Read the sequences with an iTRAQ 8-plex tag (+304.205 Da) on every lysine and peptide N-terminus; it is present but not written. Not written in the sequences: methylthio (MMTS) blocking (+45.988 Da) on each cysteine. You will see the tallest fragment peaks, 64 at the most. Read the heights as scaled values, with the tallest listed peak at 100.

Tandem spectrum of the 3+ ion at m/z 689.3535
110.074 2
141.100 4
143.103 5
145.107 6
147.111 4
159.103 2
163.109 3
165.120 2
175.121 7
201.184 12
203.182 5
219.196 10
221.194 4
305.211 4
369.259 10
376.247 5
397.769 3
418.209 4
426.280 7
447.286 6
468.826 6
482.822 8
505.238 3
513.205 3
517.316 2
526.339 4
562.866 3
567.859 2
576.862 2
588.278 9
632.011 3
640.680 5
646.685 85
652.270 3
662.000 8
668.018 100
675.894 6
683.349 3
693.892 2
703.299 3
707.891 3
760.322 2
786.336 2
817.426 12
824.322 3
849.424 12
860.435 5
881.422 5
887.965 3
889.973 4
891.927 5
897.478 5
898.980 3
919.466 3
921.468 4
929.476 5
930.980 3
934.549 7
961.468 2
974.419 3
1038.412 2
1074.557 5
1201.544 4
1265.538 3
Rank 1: KGGLSTM[Oxidation]DM[Oxidation]SGGER [fairly high, 90%]
Mods: oxidation on M7 and oxidation on M9
Calculated monoisotopic mass: 2065.0393 Da
Error: -0.3 ppm
Order not fixed by the main ion series: M7-D8, G11-E13
Peak labels: 175.121 y1+; 418.209 y4+; 505.238 y5+; 652.270 y6+; 369.259 b1++; 397.769 b2++; 426.280 b3++; 482.822 b4++; 526.339 b5++; 576.862 b6++; 707.891 b8++; 703.299 y7-CH4SO+; 1038.412 y10-CH4SO+; 1265.538 y13-CH4SO+; 567.859 b6-H2O++; 668.018 prec-CH4SO+++; 683.349 prec-H2O+++; 305.211 tag ion

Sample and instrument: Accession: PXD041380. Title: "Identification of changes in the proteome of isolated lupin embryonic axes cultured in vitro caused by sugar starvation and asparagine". The study covers Lupinus albus and Lupinus mutabilis. Experimental condition: material: embryonic axes; time: 96 h in vitro culture; medium: Heller medium. Digestion: trypsin. What were the spectra measured on? Q Exactive.